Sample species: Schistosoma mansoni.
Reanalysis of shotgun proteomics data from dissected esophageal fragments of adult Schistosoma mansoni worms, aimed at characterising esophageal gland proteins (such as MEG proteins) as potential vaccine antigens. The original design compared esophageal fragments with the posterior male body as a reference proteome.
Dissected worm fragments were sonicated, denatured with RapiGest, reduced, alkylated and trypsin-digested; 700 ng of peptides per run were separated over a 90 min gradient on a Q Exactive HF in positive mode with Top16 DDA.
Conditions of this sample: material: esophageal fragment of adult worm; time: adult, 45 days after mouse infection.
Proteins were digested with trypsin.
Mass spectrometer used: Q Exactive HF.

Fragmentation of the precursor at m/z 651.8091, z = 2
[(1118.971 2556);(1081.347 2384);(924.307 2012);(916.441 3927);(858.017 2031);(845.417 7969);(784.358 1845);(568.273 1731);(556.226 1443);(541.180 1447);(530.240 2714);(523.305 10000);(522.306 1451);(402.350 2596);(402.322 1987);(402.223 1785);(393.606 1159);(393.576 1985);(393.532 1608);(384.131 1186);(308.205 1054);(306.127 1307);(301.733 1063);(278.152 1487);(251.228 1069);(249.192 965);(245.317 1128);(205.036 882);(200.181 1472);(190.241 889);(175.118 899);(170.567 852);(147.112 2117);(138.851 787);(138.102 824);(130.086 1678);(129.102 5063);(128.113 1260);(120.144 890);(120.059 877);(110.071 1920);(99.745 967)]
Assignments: 110.071: immonium H, 129.102: y1-H2O, 130.086: y1-NH3, 147.112: y1, 278.152: y2, 384.131: int HDM, 530.240: y4, 845.417: y7
Top candidate: TGNNATTLHDMK (0.90)
Calculated mass: 1301.6034 Da
Precursor mass error: +0.2 ppm
Explained intensity: 29%
Precursor neutral mass: 1301.604 Da
Order taken from the database: T1-A5, T6-L8, H9-D10